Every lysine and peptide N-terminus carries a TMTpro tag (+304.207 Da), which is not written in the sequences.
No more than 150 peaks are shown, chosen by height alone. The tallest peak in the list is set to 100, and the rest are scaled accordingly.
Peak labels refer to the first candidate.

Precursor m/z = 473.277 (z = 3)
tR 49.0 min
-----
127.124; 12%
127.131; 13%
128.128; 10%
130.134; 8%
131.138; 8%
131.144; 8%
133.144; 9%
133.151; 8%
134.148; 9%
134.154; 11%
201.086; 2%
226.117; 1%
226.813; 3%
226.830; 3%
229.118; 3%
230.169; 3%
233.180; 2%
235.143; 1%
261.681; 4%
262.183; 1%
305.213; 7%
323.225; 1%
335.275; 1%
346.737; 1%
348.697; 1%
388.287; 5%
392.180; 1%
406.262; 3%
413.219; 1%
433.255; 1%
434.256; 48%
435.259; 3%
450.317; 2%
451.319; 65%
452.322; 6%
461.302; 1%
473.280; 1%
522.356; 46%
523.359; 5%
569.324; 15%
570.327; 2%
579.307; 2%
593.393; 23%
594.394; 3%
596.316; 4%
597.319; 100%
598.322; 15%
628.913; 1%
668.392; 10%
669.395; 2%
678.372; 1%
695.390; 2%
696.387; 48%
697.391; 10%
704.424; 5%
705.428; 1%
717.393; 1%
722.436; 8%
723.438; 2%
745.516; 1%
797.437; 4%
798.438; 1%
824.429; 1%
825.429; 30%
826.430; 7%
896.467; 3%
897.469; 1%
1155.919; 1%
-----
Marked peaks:
y(1)+ +K: 451.319
y(2)+ +A: 522.356
y(2)++: 261.681
y(3)+ +A: 593.393
y(4)+ +E: 722.436
b(1)+ +E: 434.256
b(2)+ +Y: 597.319
b(3)+ +V: 696.387
b(4)+ +E: 825.429
b(5)+ +A: 896.467
y(4)-H2O+: 704.424
b(2)-H2O+: 579.307
b(3)-H2O+: 678.372
a(1)+: 406.262
a(2)+: 569.324
a(3)+: 668.392
a(4)+: 797.437
EA internal: 201.086
VE internal: 229.118
YVE internal: 392.180
tag ion: 305.213
reporter: 127.124
reporter: 127.131
reporter: 128.128
reporter: 130.134
reporter: 131.138
reporter: 131.144
reporter: 133.144
reporter: 133.151
reporter: 134.148
reporter: 134.154
y(2)++ iso1: 262.183
b(1)+ iso1: 435.259
y(1)+ iso1: 452.322
y(2)+ iso1: 523.359
a(2)+ iso1: 570.327
y(3)+ iso1: 594.394
b(2)+ iso1: 598.322
a(3)+ iso1: 669.395
b(3)+ iso1: 697.391
y(4)-H2O+ iso1: 705.428
y(4)+ iso1: 723.438
a(4)+ iso1: 798.438
b(4)+ iso1: 826.430
b(5)+ iso1: 897.469
Top candidate: EYVEAAK, 99%
Formula: C52[13C]14H106N10[15N]4O19; Calculated monoisotopic mass: 1416.8110 Da; Intensity explained: 94%; Taxon: Bdellovibrio bacteriovorus; Order taken from the database: none

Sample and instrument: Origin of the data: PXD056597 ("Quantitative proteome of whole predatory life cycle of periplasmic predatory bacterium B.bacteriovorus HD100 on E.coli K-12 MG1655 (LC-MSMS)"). Derived from Bdellovibrio bacteriovorus HD100. The peptides result from digestion with trypsin. Data acquired on Orbitrap Fusion Lumos.